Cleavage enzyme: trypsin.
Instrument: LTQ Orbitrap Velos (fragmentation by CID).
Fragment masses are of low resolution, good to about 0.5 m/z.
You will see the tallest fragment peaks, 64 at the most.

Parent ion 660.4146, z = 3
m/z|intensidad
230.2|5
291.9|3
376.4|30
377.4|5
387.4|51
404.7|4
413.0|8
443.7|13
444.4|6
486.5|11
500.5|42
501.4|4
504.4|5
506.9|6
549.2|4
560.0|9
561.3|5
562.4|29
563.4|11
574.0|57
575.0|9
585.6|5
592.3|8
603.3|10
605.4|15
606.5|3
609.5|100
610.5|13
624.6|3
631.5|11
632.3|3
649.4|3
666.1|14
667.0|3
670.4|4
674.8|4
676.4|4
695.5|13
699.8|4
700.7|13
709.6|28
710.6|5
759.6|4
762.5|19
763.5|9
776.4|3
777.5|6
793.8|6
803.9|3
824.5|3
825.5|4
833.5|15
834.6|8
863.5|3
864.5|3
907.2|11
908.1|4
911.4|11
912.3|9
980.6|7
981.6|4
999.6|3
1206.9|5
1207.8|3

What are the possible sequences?
(+229.16)-K(+229.16)ADLLFALSWK(+229.16)
Probability: 99%

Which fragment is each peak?
y1 at 376.4; y2 at 562.4; y3 at 649.4; y4 at 762.5; y5 at 833.5; y6 at 980.6; y8 at 1206.9; b3++ at 387.4; b4++ at 443.7; b5 at 999.6; b5++ at 500.5; b6++ at 574.0; b7++ at 609.5; b8++ at 666.1; b9++ at 709.6; y3-H2O at 631.5; b9-H2O++ at 700.7; y1 M+1 at 377.4; y2 M+1 at 563.4; y4 M+1 at 763.5; y5 M+1 at 834.6; y6 M+1 at 981.6; y8 M+1 at 1207.8

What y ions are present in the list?
y1, y2, y3, y4, y5, y6 and y8.

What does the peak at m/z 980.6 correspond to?
What appears at m/z 980.6 is y6, namely the last 6 residues (FALSWK), charge 1+.

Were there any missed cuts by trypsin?
1, after K1.

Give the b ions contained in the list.
b3, b4, b5, b6, b7, b8 and b9.